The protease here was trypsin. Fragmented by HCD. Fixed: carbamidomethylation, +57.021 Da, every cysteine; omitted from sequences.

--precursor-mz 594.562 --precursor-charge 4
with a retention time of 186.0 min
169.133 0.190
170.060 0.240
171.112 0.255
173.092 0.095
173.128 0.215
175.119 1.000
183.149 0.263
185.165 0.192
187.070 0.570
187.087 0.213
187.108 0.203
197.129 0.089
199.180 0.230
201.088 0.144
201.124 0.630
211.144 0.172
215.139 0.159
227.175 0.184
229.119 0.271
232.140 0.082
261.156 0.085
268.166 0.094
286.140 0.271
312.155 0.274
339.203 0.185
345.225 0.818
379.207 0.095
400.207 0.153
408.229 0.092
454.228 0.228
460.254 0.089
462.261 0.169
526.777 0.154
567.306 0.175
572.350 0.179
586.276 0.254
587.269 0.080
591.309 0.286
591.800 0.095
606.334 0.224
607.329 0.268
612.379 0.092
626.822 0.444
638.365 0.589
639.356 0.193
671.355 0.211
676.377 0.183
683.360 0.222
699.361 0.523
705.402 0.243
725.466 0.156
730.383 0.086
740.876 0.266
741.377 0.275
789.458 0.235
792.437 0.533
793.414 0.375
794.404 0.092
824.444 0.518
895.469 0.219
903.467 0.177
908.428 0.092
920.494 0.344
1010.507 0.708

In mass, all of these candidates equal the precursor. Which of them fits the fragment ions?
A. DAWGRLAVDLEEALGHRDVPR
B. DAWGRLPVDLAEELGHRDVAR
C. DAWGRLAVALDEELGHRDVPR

DAWGRLPVDLAEELGHRDVAR, listed as B.

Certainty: 99%
Peak assignments: 175.119 [y1 +R], 345.225 [y3 +VA], 460.254 [y4 +D], 462.261 [y8(2+)], 526.777 [y9(2+) +E], 591.309 [y10(2+) +E], 626.822 [y11(2+) +A], 683.360 [y12(2+) +L], 740.876 [y13(2+) +D], 730.383 [y19(3+)], 187.070 [b2 +DA], 586.276 [b5 +WGR], 699.361 [b6 +L], 895.469 [b8 +PV], 1010.507 [b9 +D], 792.437 [y7-H2O], 793.414 [y7-NH3], 169.133 [internal PV-CO], 171.112 [internal LG], 173.092 [internal AE-CO], 183.149 [internal LP-CO], 197.129 [internal PV], 201.088 [internal AE], 201.124 [internal DL-CO], 211.144 [internal LP], 229.119 [internal DL], 286.140 [internal DVA], 312.155 [internal PVD], 400.207 [internal WGR], 741.377 [y13(2+) iso1]